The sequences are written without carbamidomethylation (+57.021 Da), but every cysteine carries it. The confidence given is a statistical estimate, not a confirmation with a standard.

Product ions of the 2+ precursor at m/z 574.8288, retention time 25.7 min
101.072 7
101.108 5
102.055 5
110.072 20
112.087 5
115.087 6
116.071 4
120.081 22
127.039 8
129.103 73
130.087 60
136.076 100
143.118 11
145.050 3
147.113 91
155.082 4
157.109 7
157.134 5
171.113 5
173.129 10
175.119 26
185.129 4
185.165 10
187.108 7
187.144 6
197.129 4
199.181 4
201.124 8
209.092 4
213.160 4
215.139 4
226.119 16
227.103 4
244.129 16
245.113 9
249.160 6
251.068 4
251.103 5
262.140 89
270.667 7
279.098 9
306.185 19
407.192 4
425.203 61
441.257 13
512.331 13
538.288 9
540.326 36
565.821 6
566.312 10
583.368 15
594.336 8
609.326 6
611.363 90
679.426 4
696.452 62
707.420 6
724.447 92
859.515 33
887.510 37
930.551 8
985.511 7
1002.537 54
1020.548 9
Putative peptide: RGLNVAIYDK (confident)
Modifications: none
Molecular formula: C51H85N15O15
Mass error: +7.0 ppm
Backbone bonds with an ion: 6 of 9
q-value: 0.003
From protein: Alcohol dehydrogenase 4 (ADH4, A6ZTT5)
Protein positions: 59-68
Species: Saccharomyces cerevisiae
Order taken from the database: R1-N4
Assignments:
147.113: y1
262.140: y2
425.203: y3
538.288: y4
609.326: y5
441.257: b4
540.326: b5
270.667: b5++
611.363: b6
306.185: b6++
724.447: b7
887.510: b8
1002.537: b9
129.103: y1-H2O
130.087: y1-NH3
244.129: y2-H2O
245.113: y2-NH3
407.192: y3-H2O
594.336: b6-NH3
707.420: b7-NH3
985.511: b9-NH3
512.331: a5
583.368: a6
696.452: a7
859.515: a8
565.821: p-H2O++
566.312: p-NH3++
143.118: internal-GL-CO
157.134: internal-AI-CO
171.113: internal-GL
185.129: internal-AI
251.103: internal-YD-CO
279.098: internal-YD
101.108: imm K
112.087: imm R-NH3
136.076: imm Y

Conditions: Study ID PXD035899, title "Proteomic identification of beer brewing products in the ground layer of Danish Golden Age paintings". The sample: material: painting ground layer (canvas). The peptides result from digestion with trypsin. Instrument used: Q Exactive HF. Fragmentation used: HCD.